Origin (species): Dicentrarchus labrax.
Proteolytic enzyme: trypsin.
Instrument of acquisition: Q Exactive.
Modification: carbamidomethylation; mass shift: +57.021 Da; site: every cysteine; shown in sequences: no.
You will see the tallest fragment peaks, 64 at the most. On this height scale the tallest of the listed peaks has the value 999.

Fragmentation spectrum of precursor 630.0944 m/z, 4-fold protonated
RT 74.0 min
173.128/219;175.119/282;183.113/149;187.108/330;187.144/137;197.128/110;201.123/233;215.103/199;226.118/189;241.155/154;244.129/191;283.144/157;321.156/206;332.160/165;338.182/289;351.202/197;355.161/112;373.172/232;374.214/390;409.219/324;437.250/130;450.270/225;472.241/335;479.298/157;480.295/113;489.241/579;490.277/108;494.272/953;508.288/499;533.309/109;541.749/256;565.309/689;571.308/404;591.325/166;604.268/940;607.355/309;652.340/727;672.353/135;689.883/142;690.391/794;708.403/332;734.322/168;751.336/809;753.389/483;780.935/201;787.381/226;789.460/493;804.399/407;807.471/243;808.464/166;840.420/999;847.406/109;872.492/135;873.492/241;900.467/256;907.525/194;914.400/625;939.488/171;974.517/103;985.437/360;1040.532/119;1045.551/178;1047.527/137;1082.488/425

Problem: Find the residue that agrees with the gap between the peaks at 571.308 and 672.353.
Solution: Delta = 101.045; match: threonine (T) (residue mass 101.048).

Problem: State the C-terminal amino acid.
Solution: R = arginine.

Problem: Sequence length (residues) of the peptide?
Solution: Peptide length = 24 residues.

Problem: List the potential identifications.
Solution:
#1 DKEVVTDIKPGPVVTVSTSAGVYR, probability 99%

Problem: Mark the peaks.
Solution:
y1	175.119
y2	338.182
y3	437.250
y4	494.272
y5	565.309
y6	652.340
y7	753.389
y8	840.420
y9	939.488
y10	1040.532
b2	244.129
b3	373.172
b4	472.241
b5	571.308
b6	672.353
b7	787.381
b8	900.467
b13++	689.883
y2-NH3	321.156
b2-H2O	226.118
b3-H2O	355.161
b15-H2O++	780.935
internal PGPV	351.202
internal PGPVV	450.270

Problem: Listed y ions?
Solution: y1, y2, y3, y4, y5, y6, y7, y8, y9 and y10.

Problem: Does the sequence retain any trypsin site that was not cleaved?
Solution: It contains 1, located after K2.